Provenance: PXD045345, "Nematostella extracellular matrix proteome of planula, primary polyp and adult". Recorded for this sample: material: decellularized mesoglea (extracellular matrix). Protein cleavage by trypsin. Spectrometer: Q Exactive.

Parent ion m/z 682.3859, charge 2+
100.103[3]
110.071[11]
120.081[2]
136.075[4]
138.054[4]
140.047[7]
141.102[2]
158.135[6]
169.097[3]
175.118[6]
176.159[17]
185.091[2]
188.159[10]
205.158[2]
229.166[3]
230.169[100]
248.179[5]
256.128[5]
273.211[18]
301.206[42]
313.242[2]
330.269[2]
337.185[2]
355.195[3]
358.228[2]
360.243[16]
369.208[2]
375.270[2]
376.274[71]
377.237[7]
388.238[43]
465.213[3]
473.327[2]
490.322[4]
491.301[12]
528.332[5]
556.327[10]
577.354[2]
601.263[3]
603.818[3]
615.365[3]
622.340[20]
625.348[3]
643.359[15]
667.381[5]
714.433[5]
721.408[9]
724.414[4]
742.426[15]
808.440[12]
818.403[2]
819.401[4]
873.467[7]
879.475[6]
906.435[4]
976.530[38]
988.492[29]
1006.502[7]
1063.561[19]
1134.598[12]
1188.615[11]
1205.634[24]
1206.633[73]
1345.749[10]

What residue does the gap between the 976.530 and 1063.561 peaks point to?
The difference is 87.031, which corresponds to serine (S), residue mass 87.032.

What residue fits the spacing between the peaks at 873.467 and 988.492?
Gap 115.025: aspartate (D), residue mass 115.027.

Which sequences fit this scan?
* (+229.16)-ASPASVMDK(+229.16) | very strong, 99%

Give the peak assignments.
376.274	y1
491.301	y2
622.340	y3
721.408	y4
808.440	y5
879.475	y6
976.530	y7
1063.561	y8
301.206	b1
388.238	b2
556.327	b4
643.359	b5
742.426	b6
873.467	b7
988.492	b8
625.348	b5-H2O
724.414	b6-H2O
273.211	a1
360.243	a2
528.332	a4
615.365	a5
714.433	a6
141.102	internal PA-CO
169.097	internal PA
185.091	internal SP
256.128	internal SPA
355.195	internal PASV
601.263	internal PASVMD
230.169	whole tag

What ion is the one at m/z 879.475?
Assignment for m/z 879.475: y6, i.e. the last 6 residues (ASVMDK), charge 1+.

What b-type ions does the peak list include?
b1, b2, b4, b5, b6, b7 and b8.